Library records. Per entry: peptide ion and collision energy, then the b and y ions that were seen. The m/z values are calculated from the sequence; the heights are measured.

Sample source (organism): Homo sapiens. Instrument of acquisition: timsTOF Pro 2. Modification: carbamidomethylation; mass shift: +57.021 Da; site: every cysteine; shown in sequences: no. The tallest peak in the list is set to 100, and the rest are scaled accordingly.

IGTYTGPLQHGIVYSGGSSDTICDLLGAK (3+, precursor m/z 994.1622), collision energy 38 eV
    275.171 ; intensité 70 [y3]
    435.224 ; intensité 71 [b4]
    536.271 ; intensité 64 [b5]
    563.288 ; intensité 78 [b11 2+]
    596.798 ; intensité 43 [y11 2+]
    616.366 ; intensité 41 [y6]
    619.830 ; intensité 84 [b12 2+]
    669.364 ; intensité 79 [b13 2+]
    740.851 ; intensité 100 [y15 2+]
    750.896 ; intensité 63 [b14 2+]
    776.397 ; intensité 31 [y7]
    794.412 ; intensité 84 [b15 2+]
    803.430 ; intensité 33 [b8]
    822.383 ; intensité 77 [y16 2+]
    822.923 ; intensité 58 [b16 2+]
    851.433 ; intensité 58 [b17 2+]
    871.917 ; intensité 70 [y17 2+]
    894.949 ; intensité 71 [b18 2+]
    931.488 ; intensité 5 [b9]
    938.465 ; intensité 61 [b19 2+]
    990.529 ; intensité 67 [y9]
    995.979 ; intensité 43 [b20 2+]
    1103.045 ; intensité 48 [b22 2+]
    1105.556 ; intensité 29 [y10]
    1125.569 ; intensité 19 [b11]
    1192.588 ; intensité 33 [y11]
    1194.597 ; intensité 39 [y23 2+]
    1223.108 ; intensité 57 [y24 2+]
    1240.574 ; intensité 64 [b24 2+]
    1273.631 ; intensité 38 [y25 2+]
    1279.620 ; intensité 22 [y12]
    1337.721 ; intensité 16 [b13]
    1353.658 ; intensité 19 [b26 2+]
    1393.663 ; intensité 37 [y14]
    1405.687 ; intensité 50 [y27 2+]
    1417.687 ; intensité 38 [b28 2+]
    1500.785 ; intensité 28 [b14]
    1643.758 ; intensité 5 [y16]

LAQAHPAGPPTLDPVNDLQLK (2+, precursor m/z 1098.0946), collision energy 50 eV
    384.224 ; intensité 54 [b4]
    388.255 ; intensité 14 [y3]
    501.340 ; intensité 100 [y4]
    521.283 ; intensité 55 [b5]
    616.366 ; intensité 67 [y5]
    618.336 ; intensité 47 [b6]
    689.373 ; intensité 57 [b7]
    730.409 ; intensité 35 [y6]
    746.394 ; intensité 71 [b8]
    843.447 ; intensité 20 [b9]
    926.531 ; intensité 58 [y8]
    940.500 ; intensité 44 [b10]
    1041.548 ; intensité 63 [b11]
    1041.557 ; intensité 66 [y9]
    1269.659 ; intensité 36 [b13]
    1449.795 ; intensité 42 [y13]

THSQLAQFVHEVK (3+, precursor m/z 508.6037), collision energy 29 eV
    239.114 ; intensité 52 [b2]
    326.146 ; intensité 44 [b3]
    375.224 ; intensité 86 [y3]
    454.204 ; intensité 83 [b4]
    479.261 ; intensité 57 [y8 2+]
    512.283 ; intensité 66 [y4]
    567.289 ; intensité 46 [b5]
    599.833 ; intensité 6 [y10 2+]
    611.351 ; intensité 100 [y5]
    638.326 ; intensité 23 [b6]
    758.420 ; intensité 48 [y6]
    766.384 ; intensité 55 [b7]
    886.478 ; intensité 32 [y7]
    913.453 ; intensité 59 [b8]
    957.515 ; intensité 37 [y8]

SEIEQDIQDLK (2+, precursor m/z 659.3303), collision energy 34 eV
    459.209 ; intensité 45 [b4]
    503.282 ; intensité 84 [y4]
    616.366 ; intensité 49 [y5]
    731.393 ; intensité 87 [y6]
    859.452 ; intensité 69 [y7]
    988.495 ; intensité 100 [y8]
    1101.579 ; intensité 63 [y9]

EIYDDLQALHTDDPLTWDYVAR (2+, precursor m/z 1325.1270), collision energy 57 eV
    345.224 ; intensité 76 [y3]
    508.288 ; intensité 77 [y4]
    521.224 ; intensité 7 [b4]
    636.251 ; intensité 37 [b5]
    877.394 ; intensité 68 [b7]
    910.442 ; intensité 100 [y7]
    948.431 ; intensité 46 [b8]
    1120.579 ; intensité 37 [y9]
    1451.680 ; intensité 42 [y12]

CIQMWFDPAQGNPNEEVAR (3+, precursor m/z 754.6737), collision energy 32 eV
    274.122 ; intensité 60 [b2]
    345.224 ; intensité 5 [y3]
    402.181 ; intensité 44 [b3]
    407.706 ; intensité 60 [y7 2+]
    474.267 ; intensité 50 [y4]
    533.221 ; intensité 32 [b4]
    557.268 ; intensité 32 [y10 2+]
    603.310 ; intensité 41 [y5]
    641.313 ; intensité 77 [y12 2+]
    698.826 ; intensité 58 [y13 2+]
    717.353 ; intensité 83 [y6]
    719.300 ; intensité 50 [b5]
    814.405 ; intensité 100 [y7]
    866.369 ; intensité 50 [b6]
    928.448 ; intensité 59 [y8]
    981.396 ; intensité 95 [b7]
    985.470 ; intensité 54 [y9]
    1113.528 ; intensité 45 [y10]
    1149.486 ; intensité 36 [b9]
    1184.565 ; intensité 26 [y11]

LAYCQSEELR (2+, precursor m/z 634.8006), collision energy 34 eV
    288.203 ; intensité 31 [y2]
    417.246 ; intensité 28 [y3]
    508.222 ; intensité 21 [b4]
    546.288 ; intensité 18 [y4]
    633.320 ; intensité 100 [y5]
    761.379 ; intensité 53 [y6]
    921.409 ; intensité 83 [y7]
    1084.473 ; intensité 12 [y8]
    1155.510 ; intensité 26 [y9]

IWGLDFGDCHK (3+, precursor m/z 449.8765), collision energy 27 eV
    444.202 ; intensité 23 [y3]
    559.229 ; intensité 72 [y4]
    585.303 ; intensité 100 [b5]
    616.251 ; intensité 79 [y5]
    763.319 ; intensité 64 [y6]
    878.346 ; intensité 51 [y7]
    991.430 ; intensité 41 [y8]
    1048.452 ; intensité 85 [y9]

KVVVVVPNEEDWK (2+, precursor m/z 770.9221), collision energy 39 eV
    327.239 ; intensité 12 [b3]
    333.192 ; intensité 50 [y2]
    426.307 ; intensité 37 [b4]
    448.219 ; intensité 44 [y3]
    525.376 ; intensité 100 [b5]
    577.262 ; intensité 29 [y4]
    624.444 ; intensité 34 [b6]
    706.304 ; intensité 44 [y5]
    721.497 ; intensité 55 [b7]
    917.400 ; intensité 71 [y7]
    1016.468 ; intensité 62 [y8]
    1115.537 ; intensité 5 [y9]
    1208.652 ; intensité 20 [b11]
    1214.605 ; intensité 32 [y10]
    1313.674 ; intensité 33 [y11]
    1412.742 ; intensité 26 [y12]

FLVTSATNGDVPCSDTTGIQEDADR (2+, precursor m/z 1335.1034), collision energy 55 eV
    361.183 ; intensité 97 [y3]
    461.276 ; intensité 42 [b4]
    733.311 ; intensité 72 [y6]
    903.417 ; intensité 100 [y8]
    1006.484 ; intensité 44 [b10]
    1105.552 ; intensité 75 [b11]
    1220.539 ; intensité 79 [y11]
    1564.654 ; intensité 52 [y14]
    1564.695 ; intensité 44 [b15]
    1663.723 ; intensité 22 [y15]

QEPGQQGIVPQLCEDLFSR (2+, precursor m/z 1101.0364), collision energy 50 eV
    258.108 ; intensité 97 [b2]
    412.183 ; intensité 96 [b4]
    838.405 ; intensité 69 [b8]
    926.404 ; intensité 84 [y7]
    937.474 ; intensité 32 [b9]
    1264.599 ; intensité 92 [y10]
    1363.667 ; intensité 71 [y11]
    1476.752 ; intensité 100 [y12]

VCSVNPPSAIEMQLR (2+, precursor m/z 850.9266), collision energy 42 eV
    260.106 ; intensité 54 [b2]
    347.138 ; intensité 67 [b3]
    446.207 ; intensité 100 [b4]
    547.302 ; intensité 69 [y4]
    560.250 ; intensité 66 [b5]
    676.345 ; intensité 59 [y5]
    841.387 ; intensité 24 [b8]
    947.498 ; intensité 62 [y8]
    1044.551 ; intensité 42 [y9]
    1141.603 ; intensité 45 [y10]
    1255.646 ; intensité 43 [y11]
    1285.592 ; intensité 38 [b12]
    1601.777 ; intensité 20 [y14]

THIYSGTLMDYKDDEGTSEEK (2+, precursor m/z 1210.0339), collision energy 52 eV
    352.198 ; intensité 86 [b3]
    779.342 ; intensité 100 [y7]
    894.369 ; intensité 58 [y8]
    1119.514 ; intensité 73 [b10]
    1137.491 ; intensité 67 [y10]

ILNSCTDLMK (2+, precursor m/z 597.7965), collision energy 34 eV
    278.153 ; intensité 46 [y2]
    506.264 ; intensité 100 [y4]
    607.312 ; intensité 50 [y5]
    767.343 ; intensité 67 [y6]
    854.375 ; intensité 56 [y7]
    968.418 ; intensité 45 [y8]
    1081.502 ; intensité 97 [y9]